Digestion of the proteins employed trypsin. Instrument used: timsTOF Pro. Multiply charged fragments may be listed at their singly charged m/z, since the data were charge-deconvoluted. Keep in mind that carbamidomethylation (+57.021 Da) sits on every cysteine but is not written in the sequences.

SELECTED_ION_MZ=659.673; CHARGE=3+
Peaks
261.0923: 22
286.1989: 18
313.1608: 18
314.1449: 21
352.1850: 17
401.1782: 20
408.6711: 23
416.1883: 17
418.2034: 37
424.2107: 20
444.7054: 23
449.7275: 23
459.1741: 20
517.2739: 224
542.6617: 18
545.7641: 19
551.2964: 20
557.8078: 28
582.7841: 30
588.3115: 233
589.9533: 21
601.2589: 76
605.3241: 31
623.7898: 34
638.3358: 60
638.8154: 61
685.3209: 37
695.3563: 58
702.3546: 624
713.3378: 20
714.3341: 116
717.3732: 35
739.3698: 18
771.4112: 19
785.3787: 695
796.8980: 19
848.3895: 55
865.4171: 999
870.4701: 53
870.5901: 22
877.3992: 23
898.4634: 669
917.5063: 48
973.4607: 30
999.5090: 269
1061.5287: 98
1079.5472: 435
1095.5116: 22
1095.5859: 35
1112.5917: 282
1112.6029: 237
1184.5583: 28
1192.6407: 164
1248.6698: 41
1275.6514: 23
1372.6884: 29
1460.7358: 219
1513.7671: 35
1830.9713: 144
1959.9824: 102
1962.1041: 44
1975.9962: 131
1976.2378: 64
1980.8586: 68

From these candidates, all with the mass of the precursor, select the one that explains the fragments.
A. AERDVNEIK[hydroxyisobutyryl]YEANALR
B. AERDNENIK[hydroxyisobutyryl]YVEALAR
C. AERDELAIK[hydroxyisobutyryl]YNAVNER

C

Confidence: fairly confident, 90%
Assignments: 865.4171 (y7), 785.3787 (b7), 898.4634 (b8), 702.3546 (y6), 1079.5472 (y8), 1112.5917 (b9), 588.3115 (y5), 517.2739 (y4), 1460.7358 (b12), 1192.6407 (y9), 714.3341 (b6), 1061.5287 (y8-H2O), 601.2589 (b5), 638.3358 (b10^2+), 695.3563 (b11^2+), 848.3895 (y7-NH3), 870.4701 (a8), 418.2034 (y3), 685.3209 (y6-NH3), 1372.6884 (b11-NH3), 1275.6514 (b10), 401.1782 (y3-NH3), 424.2107 (y7-H2O^2+), 771.4112 (b13-H2O^2+)